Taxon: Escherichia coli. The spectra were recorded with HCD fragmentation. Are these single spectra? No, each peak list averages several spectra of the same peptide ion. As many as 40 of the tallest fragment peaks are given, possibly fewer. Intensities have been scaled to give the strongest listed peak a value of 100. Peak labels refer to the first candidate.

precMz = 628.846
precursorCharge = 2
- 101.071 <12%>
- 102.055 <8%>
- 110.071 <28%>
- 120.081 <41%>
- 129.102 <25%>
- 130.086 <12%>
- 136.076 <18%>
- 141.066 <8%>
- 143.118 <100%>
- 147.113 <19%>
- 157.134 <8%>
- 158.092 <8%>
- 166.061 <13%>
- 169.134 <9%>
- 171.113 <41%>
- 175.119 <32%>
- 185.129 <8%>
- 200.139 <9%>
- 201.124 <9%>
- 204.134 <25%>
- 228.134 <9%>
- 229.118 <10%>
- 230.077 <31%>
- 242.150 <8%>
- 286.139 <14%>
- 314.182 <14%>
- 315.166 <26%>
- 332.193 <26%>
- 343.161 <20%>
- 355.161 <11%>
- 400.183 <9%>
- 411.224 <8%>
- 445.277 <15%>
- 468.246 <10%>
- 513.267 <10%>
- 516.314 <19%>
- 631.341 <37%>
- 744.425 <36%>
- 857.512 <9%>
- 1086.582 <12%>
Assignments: 147.113 y1, 204.134 y2, 332.193 y3, 445.277 y4, 516.314 y5, 631.341 y6, 744.425 y7, 857.512 y8, 1086.582 y10, 171.113 b2, 286.139 b3, 400.183 b4, 513.267 b5, 129.102 y1-H2O, 130.086 y1-NH3, 314.182 y3-H2O, 315.166 y3-NH3, 143.118 a2, 157.134 int AL-CO, 185.129 int AL, 200.139 int NL-CO, 201.124 int ID-CO, 228.134 int NL, 229.118 int ID, 230.077 int DN, 242.150 int LQ, 343.161 int DNL, 101.071 immonium Q
Likeliest peptide: AVDNLIDALQGK - 0.99
Modified residues: none; Chemical formula: C54H93N15O19; Organism: Escherichia coli; Order taken from the database: A1-V2